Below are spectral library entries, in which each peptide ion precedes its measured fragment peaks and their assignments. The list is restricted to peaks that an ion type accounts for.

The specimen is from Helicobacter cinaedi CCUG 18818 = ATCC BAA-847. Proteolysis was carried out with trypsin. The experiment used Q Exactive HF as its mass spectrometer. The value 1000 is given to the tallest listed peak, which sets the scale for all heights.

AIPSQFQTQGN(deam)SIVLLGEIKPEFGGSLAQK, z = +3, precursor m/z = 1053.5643
(101.07, 115) (Imm-Q)
(129.10, 273) (y1-H2O)
(147.11, 98) (y1)
(157.13, 205) (a2)
(185.09, 97) (int PS)
(185.13, 69) (b2)
(216.10, 77) (int SQ)
(257.16, 68) (y2-H2O)
(258.14, 129) (y2-NH3)
(275.17, 90) (y2)
(276.13, 101) (int QF)
(295.14, 355) (int PSQ-H2O)
(300.15, 82) (int LGE)
(313.15, 410) (int PSQ)
(346.21, 140) (y3)
(413.24, 64) (int LLGE)
(459.29, 61) (y4)
(460.22, 192) (int PSQF)
(581.32, 78) (y11++)
(588.28, 241) (int PSQFQ)
(660.37, 97) (y7)
(730.89, 64) (y14++)
(731.39, 66) (y14++ M+1)
(787.43, 63) (y15++)
(807.43, 117) (y8)
(843.97, 88) (y16++)
(992.19, 127) (y28+++)
(993.56, 160) (y19++)
(1015.52, 71) (y10-H2O)
(1033.53, 1000) (y10)
(1051.08, 62) (y20++)
(1051.58, 94) (y20++ M+1)
(1079.59, 246) (y21++)
(1135.12, 95) (y22-NH3++)
(1143.62, 97) (y22++)
(1161.63, 289) (y11)
(1194.15, 203) (y23++)
(1249.66, 101) (y24-NH3++)
(1258.17, 64) (y24++)
(1274.71, 124) (y12)
(1331.69, 101) (y25++)
(1460.78, 326) (y14)
(1573.86, 155) (y15)
(1686.94, 121) (y16)
P(correct): 98%

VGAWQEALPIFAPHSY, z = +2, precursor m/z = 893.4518
(110.07, 80) (Imm-H)
(120.08, 151) (Imm-F)
(129.10, 167) (a2)
(136.08, 78) (Imm-Y)
(157.10, 103) (b2)
(159.09, 598) (Imm-W)
(183.15, 101) (int LP-CO)
(200.14, 54) (a3)
(207.12, 47) (int PH-CO)
(211.14, 93) (int LP)
(225.10, 56) (int HS)
(228.13, 160) (b3)
(235.12, 600) (int PH)
(258.11, 48) (int QE)
(315.15, 244) (int WQ)
(322.15, 88) (int PHS)
(329.15, 134) (int QEA)
(358.21, 96) (int PIF)
(386.22, 176) (a4)
(388.16, 55) (y3-H2O)
(406.17, 241) (y3)
(414.21, 115) (b4)
(429.25, 122) (int PIFA)
(444.19, 75) (int WQE)
(485.22, 256) (y4-H2O)
(503.23, 1000) (y4)
(515.23, 57) (int AWQE)
(525.24, 71) (b5-NH3)
(574.26, 213) (y5)
(663.36, 59) (int PIFAPH)
(721.33, 241) (y6)
(742.35, 92) (b7)
(750.39, 83) (b14-H2O++)
(855.44, 61) (b8)
(913.46, 76) (y8-H2O)
(931.47, 737) (y8)
(1044.54, 116) (y9)
(1115.59, 122) (y10)
(1226.61, 58) (y11-H2O)
(1244.63, 132) (y11)
(1355.67, 76) (y12-NH3)
(1372.67, 54) (y12)
P(correct): 99%

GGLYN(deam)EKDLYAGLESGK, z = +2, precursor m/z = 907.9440
(129.10, 678) (y1-H2O)
(130.09, 158) (y1-NH3)
(136.08, 1000) (Imm-Y)
(147.11, 358) (y1)
(200.14, 136) (a3)
(204.13, 227) (y2)
(228.13, 349) (b3)
(291.17, 474) (y3)
(402.20, 125) (y4-H2O)
(420.21, 214) (y4)
(506.22, 113) (b5)
(569.26, 118) (b10-NH3++)
(590.32, 367) (y6)
(655.33, 235) (y12++)
(661.35, 388) (y7)
(712.85, 226) (y13++)
(794.38, 227) (y14++)
(806.40, 124) (y8-H2O)
(824.41, 234) (y8)
(937.50, 179) (y9)
(1052.52, 259) (y10)
(1180.62, 288) (y11)
(1309.66, 291) (y12)
(1424.69, 332) (y13)
P(correct): 99%